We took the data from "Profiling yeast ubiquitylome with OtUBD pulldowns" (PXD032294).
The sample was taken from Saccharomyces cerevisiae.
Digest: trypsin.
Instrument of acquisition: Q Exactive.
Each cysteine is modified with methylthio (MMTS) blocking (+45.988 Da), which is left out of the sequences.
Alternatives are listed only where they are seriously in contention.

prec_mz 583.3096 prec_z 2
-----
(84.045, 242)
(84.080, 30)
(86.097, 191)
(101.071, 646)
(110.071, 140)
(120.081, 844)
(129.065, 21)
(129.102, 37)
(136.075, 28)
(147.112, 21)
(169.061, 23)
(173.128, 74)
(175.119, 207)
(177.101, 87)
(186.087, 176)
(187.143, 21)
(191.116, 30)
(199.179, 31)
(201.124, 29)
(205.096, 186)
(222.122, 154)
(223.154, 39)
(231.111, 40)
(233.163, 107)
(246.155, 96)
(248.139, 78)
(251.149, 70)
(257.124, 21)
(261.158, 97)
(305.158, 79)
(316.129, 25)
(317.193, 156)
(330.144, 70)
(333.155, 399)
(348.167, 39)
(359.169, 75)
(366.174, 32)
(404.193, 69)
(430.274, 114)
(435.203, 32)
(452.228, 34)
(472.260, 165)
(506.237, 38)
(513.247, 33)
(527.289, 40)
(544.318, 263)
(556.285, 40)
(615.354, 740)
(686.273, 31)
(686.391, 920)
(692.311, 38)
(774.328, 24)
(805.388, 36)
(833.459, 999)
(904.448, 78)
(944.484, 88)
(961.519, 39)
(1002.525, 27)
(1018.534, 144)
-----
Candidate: FGQFAANLAAR
Certainty: 99%
Modifications: none
Precursor error: +0.6 ppm
Source protein: Alanine/arginine aminopeptidase (AAP1, P37898)
Ion assignments:
-----
(84.045, 242) [imm. Q-NH3]
(84.080, 30) [?]
(86.097, 191) [imm. L/I]
(101.071, 646) [imm. Q]
(110.071, 140) [?]
(120.081, 844) [imm. F]
(129.065, 21) [?]
(129.102, 37) [?]
(136.075, 28) [?]
(147.112, 21) [?]
(169.061, 23) [?]
(173.128, 74) [?]
(175.119, 207) [y1]
(177.101, 87) [a2]
(186.087, 176) [internal GQ]
(187.143, 21) [?]
(191.116, 30) [?]
(199.179, 31) [?]
(201.124, 29) [?]
(205.096, 186) [b2]
(222.122, 154) [?]
(223.154, 39) [?]
(231.111, 40) [?]
(233.163, 107) [?]
(246.155, 96) [y2]
(248.139, 78) [?]
(251.149, 70) [?]
(257.124, 21) [internal AAN]
(261.158, 97) [?]
(305.158, 79) [a3]
(316.129, 25) [b3-NH3]
(317.193, 156) [y3]
(330.144, 70) [?]
(333.155, 399) [b3]
(348.167, 39) [?]
(359.169, 75) [?]
(366.174, 32) [?]
(404.193, 69) [internal GQFA]
(430.274, 114) [y4]
(435.203, 32) [?]
(452.228, 34) [?]
(472.260, 165) [?]
(506.237, 38) [?]
(513.247, 33) [?]
(527.289, 40) [y5-NH3]
(544.318, 263) [y5]
(556.285, 40) [?]
(615.354, 740) [y6]
(686.273, 31) [?]
(686.391, 920) [y7]
(692.311, 38) [?]
(774.328, 24) [?]
(805.388, 36) [?]
(833.459, 999) [y8]
(904.448, 78) [?]
(944.484, 88) [y9-NH3]
(961.519, 39) [y9]
(1002.525, 27) [?]
(1018.534, 144) [y10]
-----